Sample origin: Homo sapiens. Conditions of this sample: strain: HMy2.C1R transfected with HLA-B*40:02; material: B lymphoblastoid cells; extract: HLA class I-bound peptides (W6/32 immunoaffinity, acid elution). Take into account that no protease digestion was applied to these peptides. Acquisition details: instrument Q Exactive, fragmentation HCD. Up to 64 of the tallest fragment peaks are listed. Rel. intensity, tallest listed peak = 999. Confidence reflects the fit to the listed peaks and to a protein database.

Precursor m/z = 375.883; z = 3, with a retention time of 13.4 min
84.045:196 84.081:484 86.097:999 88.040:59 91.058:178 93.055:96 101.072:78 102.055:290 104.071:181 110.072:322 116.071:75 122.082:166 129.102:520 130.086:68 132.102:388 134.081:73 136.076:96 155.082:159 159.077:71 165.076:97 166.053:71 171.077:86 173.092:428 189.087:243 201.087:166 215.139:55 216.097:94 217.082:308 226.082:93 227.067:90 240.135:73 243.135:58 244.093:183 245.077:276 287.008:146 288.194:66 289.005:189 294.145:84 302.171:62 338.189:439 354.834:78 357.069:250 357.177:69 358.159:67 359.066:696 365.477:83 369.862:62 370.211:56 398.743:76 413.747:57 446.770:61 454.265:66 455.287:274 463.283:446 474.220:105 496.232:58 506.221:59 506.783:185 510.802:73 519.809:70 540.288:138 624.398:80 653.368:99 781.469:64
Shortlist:
1. SEKKIHRDI (99%)
Modified residues: none
Elemental formula: C48H84N16O15
Calculated monoisotopic mass: 1124.6302 Da
Matched intensity: 41%
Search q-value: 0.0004
Residues whose order the peaks leave open: H6-D8
Annotation:
mz,ion
132.10,y1
540.29,y4
653.37,y5
781.47,y6
455.29,y7++
519.81,y8++
217.08,b2
173.09,b3++
446.77,y7-NH3++
510.80,y8-H2O++
189.09,a2
370.21,precursor-NH3+++
84.05,immonium E-H2O
84.08,immonium K-NH3
86.10,immonium L/I
88.04,immonium D
102.06,immonium E
110.07,immonium H